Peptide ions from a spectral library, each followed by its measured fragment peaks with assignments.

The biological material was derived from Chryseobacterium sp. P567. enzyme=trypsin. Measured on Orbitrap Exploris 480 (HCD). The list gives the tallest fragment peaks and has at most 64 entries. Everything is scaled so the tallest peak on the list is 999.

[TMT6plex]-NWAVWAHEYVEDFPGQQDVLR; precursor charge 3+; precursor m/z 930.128
110.071;999 [immonium H],120.081;139 [immonium F],
136.076;203 [immonium Y],159.092;246 [immonium W],
175.119;125 [y1],181.108;48 [AH-CO internal],
202.077;163,209.103;56 [AH internal],
230.170;230 [intact tag],239.114;36 [HE-CO internal],
248.180;39,267.109;108 [HE internal],
283.141;42 [PGQ internal],288.203;40 [y2],
338.146;60 [AHE internal],343.255;53,
344.213;56 [b1],376.276;123,
387.271;145 [y3],412.162;34 [HEY-H2O internal],
430.172;35 [HEY internal],443.743;49,
479.261;38,490.321;43,
502.298;48 [y4],526.226;46 [PGQQD internal],
530.293;69 [b2],533.792;126,
547.790;301 [b7++],598.314;106,
601.329;210 [b3],612.311;601 [b8++],
617.366;42,630.359;38 [y5],
664.854;36,679.847;75,
693.844;215 [b9++],700.397;511 [b4],
713.415;55,730.455;58,
743.375;61 [b10++],743.875;65 [b10++ isotope],
801.491;149,808.395;34,
815.434;68 [y7],828.459;52,
829.472;56,858.480;60 [a5],
865.410;122 [b12++],886.474;267 [b5],
895.463;49 [y8-NH3],902.541;55,
912.488;459 [y8],957.513;620 [b6],
988.568;41,1005.521;37,
1059.556;363 [y9],1094.579;41 [b7],
1174.586;140 [y10],1285.613;36 [y11-H2O],
1303.626;208 [y11],1402.694;126 [y12],
1565.760;158 [y13],1694.798;69 [y14]
Certainty: 0.99

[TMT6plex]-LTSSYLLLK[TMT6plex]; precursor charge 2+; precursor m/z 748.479
110.071;108,120.081;93,
136.076;119 [immonium Y],173.149;50,
175.119;30,175.156;48,
183.149;62,186.152;34,
188.159;57,202.077;130,
211.144;40,230.170;999 [intact tag],
248.180;71,315.259;196 [a1],
340.186;35,343.254;321 [b1],
349.243;66,376.275;534 [y1],
377.238;234,400.275;33,
444.301;141 [b2],448.311;66,
473.328;35,476.306;161,
489.359;294 [y2],531.334;80 [b3],
571.364;48,600.354;33 [b4-H2O],
602.443;214 [y3],618.365;134 [b4],
670.431;49,715.527;99 [y4],
726.969;67,739.975;128,
753.430;62 [a5],763.415;36 [b5-H2O],
771.480;29,781.428;183 [b5],
866.514;47 [a6],878.590;68 [y5],
879.592;85,894.511;246 [b6],
895.514;315,943.529;69,
965.625;40 [y6],966.628;75,
1007.595;186 [b7],1008.597;324,
1020.627;108,1021.630;202,
1026.564;33,1044.576;62,
1052.655;59 [y7],1053.656;121,
1120.686;85 [b8],1121.682;180,
1139.696;35,1153.700;82 [y8],
1154.704;245,1267.788;112,
1321.811;41,1337.825;29,
1338.825;255,1339.826;480
Certainty: 0.99

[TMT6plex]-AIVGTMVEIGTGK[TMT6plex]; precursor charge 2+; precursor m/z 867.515
110.071;388,120.081;613,
133.043;155,136.076;260,
156.077;839,166.053;111,
169.097;100,202.078;711,
230.170;857 [intact tag],235.119;703,
248.181;108,253.129;999,
301.207;247 [b1],324.167;108,
343.256;96,359.212;134,
376.275;417 [y1],414.291;293 [b2],
433.297;81 [y2],439.728;92,
447.313;86,448.239;125,
458.282;78,472.298;79,
474.237;213,499.270;80,
513.359;145 [b3],519.741;211,
563.271;91,570.381;123 [b4],
586.357;76,591.368;180 [y4],
601.338;322,602.373;223,
671.429;116 [b5],704.453;124 [y5],
733.445;85,764.403;224,
779.411;349,790.395;142,
802.467;112 [b6],833.495;102 [y6],
858.507;83 [prec-H2O++],862.489;94,
878.443;292,901.535;78 [b7],
947.466;249,948.492;88,
950.426;95,1007.524;127,
1009.519;101,1010.484;182,
1030.575;158 [b8],1038.475;709,
1060.551;91,1063.600;81 [y8],
1123.566;117,1151.560;496,
1221.675;139 [y10],1264.646;443,
1320.738;83 [y11],1411.712;201,
1576.922;134,1577.896;84
Certainty: 0.99

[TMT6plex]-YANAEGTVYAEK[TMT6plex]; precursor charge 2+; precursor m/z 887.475
173.149;60,175.156;51,
202.077;270,229.166;39,
230.170;999 [intact tag],365.238;187 [a1],
376.275;479 [y1],393.233;373 [b1],
436.275;81 [a2],447.313;31,
464.270;274 [b2],481.296;38,
505.317;223 [y2],518.350;71,
531.297;34,544.292;98,
550.316;44 [a3],576.355;264 [y3],
578.313;299 [b3],579.307;35,
621.357;100 [a4],645.339;31,
649.350;197 [b4],686.366;50,
739.418;413 [y4],746.387;54,
750.397;69 [a5],774.379;178,
778.392;324 [b5],832.470;47,
835.412;98 [b6],838.486;142 [y5],
864.469;31,865.465;60,
878.467;209 [prec-H2O++],878.962;299 [prec-NH3++],
892.435;44,908.467;67 [a7],
918.448;36 [b7-H2O],936.460;267 [b7],
939.532;73 [y6],943.499;32,
996.555;293 [y7],1007.531;52 [a8],
1017.514;79 [b8-H2O],1035.528;278 [b8],
1107.586;35 [y8-H2O],1125.598;188 [y8],
1196.631;126 [y9],1198.592;183 [b9],
1231.686;38,1257.621;38,
1269.632;109 [b10],1293.651;32 [y10-NH3],
1310.679;145 [y10],1381.715;201 [y11],
1398.674;149 [b11],1416.691;53,
1544.776;119,1599.797;54,
1600.799;69,1615.810;61,
1616.822;209,1617.819;371
Certainty: 0.99

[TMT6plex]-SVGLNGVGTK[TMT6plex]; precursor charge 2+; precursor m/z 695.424
110.071;94,112.087;49,
120.081;117,136.971;47,
173.150;31,175.156;41,
176.159;83,188.160;74,
202.078;289,226.119;36,
230.170;916 [intact tag],237.135;238,
248.181;32,289.207;109 [a1],
317.202;448 [b1],376.276;365 [y1],
388.276;189 [a2],416.271;284 [b2],
432.249;35,433.250;36,
473.292;307 [b3],473.329;34,
477.323;102 [y2],485.270;39,
486.273;45,514.266;31,
530.272;41,531.275;152,
532.277;254,534.345;525 [y3],
538.346;65,558.381;135 [a4],
568.319;60,586.376;232 [b4],
595.310;45,596.314;160,
633.414;104 [y4],667.386;46,
672.423;74 [y5-H2O],673.415;76,
686.421;292 [prec-H2O++],686.915;457 [prec-NH3++],
690.435;309 [y5],700.419;242 [b5],
757.441;213 [b6],787.446;65 [y6-NH3],
804.477;329 [y6],828.515;125 [a7],
835.406;31,856.509;251 [b7],
913.529;100 [b8],917.560;101 [y7],
974.583;416 [y8],981.471;34,
1014.576;80 [b9],1032.592;77,
1073.653;195 [y9],1160.682;230,
1213.709;40,1214.706;117,
1215.700;137,1231.719;466,
1232.720;999,1235.728;264
Certainty: 0.99

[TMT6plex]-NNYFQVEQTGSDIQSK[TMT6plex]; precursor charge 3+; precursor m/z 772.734
120.081;490 [immonium F],136.076;208 [immonium Y],
159.076;55 [TG internal],165.102;39,
183.113;41,195.076;43,
200.139;29,201.123;83 [VE-CO internal],
202.077;103,212.103;61 [QT-H2O internal],
213.087;60,229.118;106 [VE internal],
230.113;54 [QT internal],230.170;242 [intact tag],
240.098;130 [EQ-H2O internal],242.077;54 [GSD-H2O internal],
258.108;66 [EQ internal],260.087;43 [GSD internal],
276.134;102 [FQ internal],287.181;58 [y3-H2O++],
297.166;87,311.163;114,
323.134;39,324.118;39,
341.145;59,343.125;51,
344.213;63 [b1],357.177;67 [QVE internal],
361.135;96 [TGSD internal],376.276;353 [y1],
384.698;162,448.727;97,
454.156;41,458.256;319 [b2],
463.308;779 [y2],471.183;40,
498.260;61,573.355;73 [y3-H2O],
574.339;168 [y3-NH3],591.366;759 [y3],
593.323;132 [a3],621.319;740 [b3],
704.450;305 [y4],740.392;96 [a4],
768.387;587 [b4],785.413;74,
819.475;198 [y5],868.450;132 [a5],
879.420;38 [b5-NH3],896.445;999 [b5],
906.508;158 [y6],945.519;45 [y7-H2O],
963.529;336 [y7],967.519;70 [a6],
995.514;398 [b6],1046.565;38 [y8-H2O],
1064.577;200 [y8],1096.560;34 [a7],
1107.531;33 [b7-NH3],1124.556;328 [b7],
1175.612;56 [y9-NH3],1192.636;43 [y9],
1252.615;84 [b8],1321.679;39 [y10]
Certainty: 0.99